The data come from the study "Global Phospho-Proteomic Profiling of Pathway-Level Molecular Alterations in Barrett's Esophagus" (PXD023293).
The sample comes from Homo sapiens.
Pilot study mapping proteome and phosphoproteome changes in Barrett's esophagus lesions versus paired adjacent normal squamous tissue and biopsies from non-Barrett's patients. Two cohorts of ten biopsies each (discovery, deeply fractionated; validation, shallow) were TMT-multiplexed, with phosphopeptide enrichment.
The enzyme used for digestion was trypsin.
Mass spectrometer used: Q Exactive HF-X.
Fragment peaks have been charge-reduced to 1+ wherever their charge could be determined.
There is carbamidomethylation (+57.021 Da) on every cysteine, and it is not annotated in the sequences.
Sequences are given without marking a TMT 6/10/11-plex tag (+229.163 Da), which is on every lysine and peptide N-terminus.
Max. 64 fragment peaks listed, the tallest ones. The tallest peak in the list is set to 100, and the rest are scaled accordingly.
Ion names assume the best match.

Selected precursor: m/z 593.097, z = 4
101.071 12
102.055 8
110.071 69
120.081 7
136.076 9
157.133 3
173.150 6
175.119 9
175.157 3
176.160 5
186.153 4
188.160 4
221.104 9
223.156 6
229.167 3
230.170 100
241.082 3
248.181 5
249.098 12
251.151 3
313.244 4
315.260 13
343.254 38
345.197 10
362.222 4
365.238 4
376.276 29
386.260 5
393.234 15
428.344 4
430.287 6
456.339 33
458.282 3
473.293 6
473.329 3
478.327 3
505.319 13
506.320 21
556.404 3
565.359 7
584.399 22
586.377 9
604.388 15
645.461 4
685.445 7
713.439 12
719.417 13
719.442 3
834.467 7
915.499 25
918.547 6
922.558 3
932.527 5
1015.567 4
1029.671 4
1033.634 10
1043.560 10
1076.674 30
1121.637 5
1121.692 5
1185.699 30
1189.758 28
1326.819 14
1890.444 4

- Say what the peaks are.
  {"y1 +K": 376.28, "y2 +E": 505.32, "y3 +V": 604.39, "y4 +D": 719.42, "y5 +K": 1076.67, "y6 +L": 1189.76, "y7 +H": 1326.82, "b1 +L": 343.25, "b2 +I": 456.34, "b3 +Q": 584.40, "b4 +E": 713.44, "b6 +SD": 915.50, "b7 +Q": 1043.56, "y3-H2O": 586.38, "a1": 315.26, "a2": 428.34, "a3": 556.40, "a4": 685.45, "a7": 1015.57, "internal-HL-CO": 223.16, "internal-HL": 251.15, "internal-KD": 473.29, "Q immonium": 101.07, "E immonium": 102.06, "H immonium": 110.07, "tag ion": 230.17}

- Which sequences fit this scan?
  LIQESDQHLKDVEK (prob. 0.99)

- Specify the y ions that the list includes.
  y1, y2, y3, y4, y5, y6 and y7.

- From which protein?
  Transcription elongation regulator 1 (TCERG1, O14776), residues 1036 to 1049.

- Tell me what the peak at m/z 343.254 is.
  The peak at m/z 343.254 is assigned to b1, which represents the first residue (L), charge 1+.